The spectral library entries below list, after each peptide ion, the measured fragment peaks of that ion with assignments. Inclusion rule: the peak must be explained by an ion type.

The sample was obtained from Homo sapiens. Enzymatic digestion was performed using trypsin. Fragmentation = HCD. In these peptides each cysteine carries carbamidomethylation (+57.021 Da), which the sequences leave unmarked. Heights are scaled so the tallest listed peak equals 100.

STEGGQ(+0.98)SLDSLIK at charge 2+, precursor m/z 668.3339
```text
130.086	9 "y1-NH3+"
147.112	24 "y1+"
161.092	42 "a2+"
171.076	59 "b2-H2O+"
187.070	24 "internal-EG"
189.086	39 "b2+"
260.199	7 "y2+"
300.118	32 "b3-H2O+"
460.309	14 "y4+"
575.336	22 "y5+"
688.426	10 "y6+"
775.453	73 "y7+"
904.490	13 "y8+"
961.521	41 "y9+"
1018.537	100 "y10+"
1129.579	21 "y11-H2O+"
1130.564	8 "y11-NH3+"
1147.594	68 "y11+"
```
Certainty: high, 99%

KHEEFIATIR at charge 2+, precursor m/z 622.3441
```text
102.056	6 "immonium E"
110.072	77 "immonium H"
112.087	6 "immonium R-NH3"
120.081	28 "immonium F"
158.093	5 "y1-NH3+"
175.119	39 "y1+"
187.144	13 "internal-TI-CO"
197.129	6 "internal-TI-H2O"
215.140	20 "internal-TI"
239.114	7 "internal-HE-CO"
249.135	6 "b2-NH3+"
266.162	14 "b2+"
267.109	17 "internal-HE"
377.193	9 "b3-H2O+"
460.288	8 "y4+"
558.296	100 "y9++"
573.373	7 "y5+"
613.340	13 "prec-H2O++"
720.442	16 "y6+"
849.483	36 "y7+"
978.527	75 "y8+"
1115.586	14 "y9+"
```
Certainty: high, 99%

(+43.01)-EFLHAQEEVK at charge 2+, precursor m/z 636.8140
```text
102.055	37 "immonium E"
110.071	100 "immonium H"
120.081	53 "immonium F"
129.102	50 "y1-H2O+"
130.086	51 "y1-NH3+"
145.061	26 "a1+"
147.113	60 "y1+"
173.056	82 "b1+"
181.108	4 "internal-HA-CO"
200.103	11 "internal-AQ"
209.103	18 "internal-HA"
223.156	5 "internal-LH-CO"
228.171	4 "y2-H2O+"
241.082	6 "internal-EE-H2O"
246.181	36 "y2+"
251.150	9 "internal-LH"
259.093	5 "internal-EE"
320.124	37 "b2+"
322.188	5 "internal-LHA"
329.146	9 "internal-AQE"
337.162	8 "internal-HAQ"
357.213	8 "y3-H2O+"
375.225	4 "y3+"
387.151	9 "internal-QEE"
398.219	6 "internal-FLH"
433.208	6 "b3+"
458.188	10 "internal-AQEE"
466.205	13 "internal-HAQE"
504.267	7 "y4+"
542.273	4 "y9-NH3++"
570.268	16 "b4+"
614.315	5 "y5-H2O+"
615.296	5 "y5-NH3+"
632.327	7 "y5+"
641.305	11 "b5+"
703.362	32 "y6+"
769.363	9 "b6+"
840.423	28 "y7+"
898.406	8 "b7+"
953.506	7 "y8+"
```
Certainty: high, 99%

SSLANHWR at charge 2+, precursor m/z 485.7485
```text
110.072	100 "immonium H"
112.087	3 "immonium R-NH3"
147.077	18 "a2+"
175.072	19 "b2+"
175.119	23 "y1+"
270.145	29 "b3-H2O+"
288.156	11 "b3+"
306.653	6 "y4++"
342.173	18 "y5++"
359.193	5 "b4+"
361.198	22 "y2+"
390.201	3 "y6-NH3++"
398.715	36 "y6++"
442.231	12 "y7++"
476.741	9 "prec-H2O++"
477.232	14 "prec-NH3++"
498.258	18 "y3+"
582.300	5 "a6+"
610.294	7 "b6+"
612.301	47 "y4+"
666.312	11 "y5-NH3+"
683.338	75 "y5+"
779.392	2 "y6-NH3+"
796.423	24 "y6+"
883.456	2 "y7+"
```
Certainty: high, 99%

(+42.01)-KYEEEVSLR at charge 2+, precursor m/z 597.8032
```text
102.054	3 "immonium E"
136.076	16 "immonium Y"
143.118	15 "a1+"
158.092	3 "y1-NH3+"
171.112	31 "b1+"
175.119	19 "y1+"
265.118	8 "internal-YE-CO"
288.204	3 "y2+"
293.113	8 "internal-YE"
306.182	9 "a2+"
316.168	3 "b2-H2O+"
317.149	3 "b2-NH3+"
334.173	7 "b2+"
358.210	3 "y3-NH3+"
375.237	4 "y3+"
463.218	8 "b3+"
474.303	14 "y4+"
588.800	27 "prec-H2O++"
589.290	100 "prec-NH3++"
603.345	16 "y5+"
732.388	31 "y6+"
843.414	8 "y7-H2O+"
861.430	86 "y7+"
1024.493	80 "y8+"
```
Certainty: high, 99%

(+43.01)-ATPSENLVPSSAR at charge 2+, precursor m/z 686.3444
```text
185.092	5 "internal-PS"
216.098	5 "b2+"
296.123	6 "internal-PSE-H2O"
314.134	4 "internal-PSE"
428.176	8 "internal-PSEN"
500.246	3 "y5-NH3+"
517.271	100 "y5+"
541.260	12 "internal-PSENL"
569.793	2 "y11-H2O++"
570.288	4 "y11-NH3++"
578.800	36 "y11++"
616.339	29 "y6+"
620.318	6 "y12-H2O++"
625.253	2 "b6-H2O+"
629.321	9 "y12++"
640.327	9 "internal-PSENLV"
729.423	12 "y7+"
738.336	2 "b7-H2O+"
739.323	2 "b7-NH3+"
756.348	6 "b7+"
843.465	16 "y8+"
972.509	10 "y9+"
1042.514	2 "y10-NH3+"
1059.541	13 "y10+"
1156.593	23 "y11+"
```
Certainty: high, 99%